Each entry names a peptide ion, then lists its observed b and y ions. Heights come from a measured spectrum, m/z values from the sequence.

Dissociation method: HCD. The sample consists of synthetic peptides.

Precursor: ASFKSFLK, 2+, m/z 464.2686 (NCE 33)
(147.113,100) [y1]
(159.076,29) [b2]
(260.197,33) [y2]
(311.700,7) [y5^2+]
(385.234,42) [y6^2+]
(407.265,16) [y3]
(428.750,72) [y7^2+]
(434.240,10) [b4]
(494.297,90) [y4]
(521.272,10) [b5]
(622.392,89) [y5]
(769.461,55) [y6]
(856.493,28) [y7]

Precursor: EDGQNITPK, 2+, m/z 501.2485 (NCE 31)
(147.113,53) [y1]
(244.166,100) [y2]
(245.077,2) [b2]
(345.213,31) [y3]
(458.297,3) [y4]
(572.340,11) [y5]
(757.420,12) [y7]
(872.447,14) [y8]

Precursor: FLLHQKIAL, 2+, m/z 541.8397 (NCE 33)
(132.102,45) [y1]
(203.139,82) [y2]
(261.160,100) [b2]
(316.223,7) [y3]
(355.221,61) [y6^2+]
(374.244,5) [b3]
(384.232,14) [b6^2+]
(411.763,54) [y7^2+]
(440.774,26) [b7^2+]
(444.318,24) [y4]
(468.305,19) [y8^2+]
(476.292,34) [b8^2+]
(511.303,28) [b4]
(572.377,27) [y5]
(639.361,37) [b5]
(709.436,56) [y6]
(767.456,45) [b6]
(822.520,26) [y7]
(880.540,23) [b7]
(935.604,4) [y8]
(951.577,9) [b8]

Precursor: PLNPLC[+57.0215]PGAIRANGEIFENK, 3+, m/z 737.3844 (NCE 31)
(147.113,33) [y1]
(211.144,81) [b2]
(261.156,36) [y2]
(325.187,100) [b3]
(390.198,10) [y3]
(390.200,10) [y6^2+]
(422.240,6) [b4]
(535.324,4) [b5]
(537.267,14) [y4]
(650.351,8) [y5]
(681.362,10) [y12^2+]
(695.354,6) [b6]
(709.873,6) [y13^2+]
(716.380,11) [b14^2+]
(758.399,47) [y14^2+]
(792.407,5) [b7]
(836.415,5) [y7]
(838.415,41) [y15^2+]
(894.957,12) [y16^2+]
(943.483,98) [y17^2+]
(975.499,6) [b18^2+]
(1000.505,47) [y18^2+]
(1021.495,6) [y9]
(1057.047,10) [y19^2+]
(1515.791,14) [y14]
(1675.822,6) [y15]

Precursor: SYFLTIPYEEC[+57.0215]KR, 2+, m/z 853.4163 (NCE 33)
(175.119,4) [y1]
(251.103,19) [b2]
(303.214,1) [y2]
(398.171,21) [b3]
(442.700,1) [y6^2+]
(463.245,2) [y3]
(491.227,8) [y7^2+]
(511.255,4) [b4]
(547.769,2) [y8^2+]
(592.287,4) [y4]
(598.292,1) [y9^2+]
(612.303,4) [b5]
(654.834,1) [y10^2+]
(721.330,2) [y5]
(725.387,1) [b6]
(728.369,1) [y11^2+]
(884.393,3) [y6]
(981.446,100) [y7]
(1094.530,15) [y8]
(1195.578,21) [y9]
(1308.662,6) [y10]
(1455.730,2) [y11]

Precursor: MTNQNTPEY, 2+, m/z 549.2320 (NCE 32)
(182.081,100) [y1]
(233.095,14) [b2]
(311.124,7) [y2]
(347.138,6) [b3]
(408.177,53) [y3]
(475.197,14) [b4]
(509.224,8) [y4]
(589.240,10) [b5]
(690.288,17) [b6]

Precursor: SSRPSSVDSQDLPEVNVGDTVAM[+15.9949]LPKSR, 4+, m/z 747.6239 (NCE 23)
(175.119,2) [y1]
(331.172,5) [b3]
(408.696,2) [b8^2+]
(409.731,1) [y7^2+]
(452.212,3) [b9^2+]
(487.299,4) [y4]
(509.789,2) [y9^2+]
(515.257,1) [b5]
(516.241,1) [b10^2+]
(573.755,29) [b11^2+]
(576.970,36) [y16^3+]
(595.814,7) [y11^2+]
(600.383,1) [y5]
(602.289,3) [b6]
(614.664,2) [y17^3+]
(630.297,20) [b12^2+]
(645.348,2) [y12^2+]
(701.358,9) [b7]
(702.369,12) [y13^2+]
(743.344,3) [b14^2+]
(751.903,7) [y14^2+]
(816.385,5) [b8]
(816.425,4) [y15^2+]
(818.455,2) [y7]
(864.951,100) [y16^2+]
(899.434,2) [b17^2+]
(903.417,5) [b9]
(917.524,1) [y8]
(921.493,5) [y17^2+]
(979.007,9) [y18^2+]
(1018.571,2) [y9]
(1031.475,1) [b10]
(1146.502,20) [b11]
(1190.620,4) [y11]
(1259.586,14) [b12]
(1289.688,2) [y12]

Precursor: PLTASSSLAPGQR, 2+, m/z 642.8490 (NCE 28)
(175.119,7) [y1]
(211.144,82) [b2]
(303.178,1) [y2]
(312.192,48) [b3]
(360.199,4) [y3]
(383.229,29) [b4]
(408.222,1) [y8^2+]
(451.738,1) [y9^2+]
(457.252,99) [y4]
(470.261,17) [b5]
(528.289,54) [y5]
(537.781,6) [y11^2+]
(557.293,6) [b6]
(594.323,5) [y12^2+]
(641.373,27) [y6]
(644.325,6) [b7]
(728.405,36) [y7]
(757.409,7) [b8]
(815.437,46) [y8]
(828.446,15) [b9]
(902.469,68) [y9]
(973.506,42) [y10]
(1074.554,100) [y11]
(1187.638,12) [y12]